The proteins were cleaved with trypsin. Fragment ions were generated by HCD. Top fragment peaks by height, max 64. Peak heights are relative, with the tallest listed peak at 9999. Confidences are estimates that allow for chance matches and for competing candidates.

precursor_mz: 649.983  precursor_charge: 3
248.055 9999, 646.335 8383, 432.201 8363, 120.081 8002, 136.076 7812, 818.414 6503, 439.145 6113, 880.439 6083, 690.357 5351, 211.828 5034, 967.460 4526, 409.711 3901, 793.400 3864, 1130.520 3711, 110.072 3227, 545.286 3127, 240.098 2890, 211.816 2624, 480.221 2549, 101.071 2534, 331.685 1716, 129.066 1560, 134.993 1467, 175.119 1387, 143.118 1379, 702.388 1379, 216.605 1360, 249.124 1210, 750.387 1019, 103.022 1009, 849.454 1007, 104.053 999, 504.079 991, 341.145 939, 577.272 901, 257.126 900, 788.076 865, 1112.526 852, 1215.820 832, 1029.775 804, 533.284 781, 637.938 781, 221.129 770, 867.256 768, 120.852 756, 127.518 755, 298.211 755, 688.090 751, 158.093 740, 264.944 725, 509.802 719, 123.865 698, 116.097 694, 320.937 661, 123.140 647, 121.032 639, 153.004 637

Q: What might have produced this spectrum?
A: VAHGDPIQYSSFTLPC(cam)R (0.99)

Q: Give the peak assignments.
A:
646.335 y5
432.201 y3
120.081 Imm-F
136.076 Imm-Y
818.414 b8
880.439 y7
690.357 b7
967.460 y8
409.711 b8^2
793.400 y6
1130.520 y9
110.072 Imm-H
545.286 y4
480.221 b5
101.071 Imm-Q
175.119 y1
143.118 a2
216.605 y3^2
249.124 FT internal
577.272 b6
1112.526 y9-H2O
221.129 FT-CO internal
158.093 y1-NH3

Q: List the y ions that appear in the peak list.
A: y1, y3, y4, y5, y6, y7, y8 and y9.

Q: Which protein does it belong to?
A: Rho guanine nucleotide exchange factor TIAM2 (TIAM2, Q8IVF5), residues 345 to 361.

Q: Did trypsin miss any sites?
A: None.

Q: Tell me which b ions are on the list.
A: b5, b6, b7 and b8.